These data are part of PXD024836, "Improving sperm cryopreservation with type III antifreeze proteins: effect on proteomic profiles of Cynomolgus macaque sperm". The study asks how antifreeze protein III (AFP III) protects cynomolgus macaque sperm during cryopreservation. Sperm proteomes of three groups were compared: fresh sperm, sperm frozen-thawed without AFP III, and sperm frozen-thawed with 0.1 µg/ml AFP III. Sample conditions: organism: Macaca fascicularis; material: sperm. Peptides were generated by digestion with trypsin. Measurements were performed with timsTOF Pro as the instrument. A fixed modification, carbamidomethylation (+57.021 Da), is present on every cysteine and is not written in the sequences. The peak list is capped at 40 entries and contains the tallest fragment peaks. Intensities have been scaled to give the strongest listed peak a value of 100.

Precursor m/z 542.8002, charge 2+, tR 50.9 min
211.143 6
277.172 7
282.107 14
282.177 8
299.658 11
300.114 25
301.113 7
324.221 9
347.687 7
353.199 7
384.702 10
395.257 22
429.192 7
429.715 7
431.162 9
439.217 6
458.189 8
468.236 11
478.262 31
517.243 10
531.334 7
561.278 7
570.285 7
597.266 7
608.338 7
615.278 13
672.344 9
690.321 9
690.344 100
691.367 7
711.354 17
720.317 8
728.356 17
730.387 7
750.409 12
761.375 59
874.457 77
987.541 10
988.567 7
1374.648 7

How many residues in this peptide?
10 residues in total.

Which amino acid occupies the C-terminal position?
K, that is, lysine.

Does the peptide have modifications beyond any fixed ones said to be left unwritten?
None to report.

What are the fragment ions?
b2 211.143 | internal PDS-18 282.107 | internal LAP 282.177 | internal PDS 300.114 | b3 324.221 | b4 395.257 | y4 478.262 | y6 690.344 | y7 761.375 | y8 874.457 | y9 987.541

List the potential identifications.
PLLAPDSMLK
How sure: 0.99

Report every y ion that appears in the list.
y4, y6, y7, y8 and y9.